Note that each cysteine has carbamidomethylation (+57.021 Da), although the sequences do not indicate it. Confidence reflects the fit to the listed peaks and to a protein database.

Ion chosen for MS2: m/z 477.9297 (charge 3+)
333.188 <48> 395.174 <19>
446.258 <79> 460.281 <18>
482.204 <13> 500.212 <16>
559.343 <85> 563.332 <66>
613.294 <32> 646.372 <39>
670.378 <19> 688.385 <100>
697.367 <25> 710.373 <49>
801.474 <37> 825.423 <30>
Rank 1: ISTGGGASLELLEGK (0.90)
PTMs: none
Calculated monoisotopic mass: 1430.7617 Da
Bond coverage: 4 of 14
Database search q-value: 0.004
Measured neutral mass: 1430.767 Da
Residues the ladder does not order: I1-S8, L12-K15
Peak annotations: y4 = 446.258, y5 = 559.343, b8-H2O = 613.294, y6-H2O = 670.378, y6 = 688.385, y7 = 801.474

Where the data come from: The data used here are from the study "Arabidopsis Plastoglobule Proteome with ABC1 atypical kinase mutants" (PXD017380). Sample: Arabidopsis thaliana. Experimental condition: strain: Col-0; time: 2.5 weeks growth; medium: soil, 16 hour photoperiod. Digestion of the proteins employed trypsin. Acquired on Q Exactive.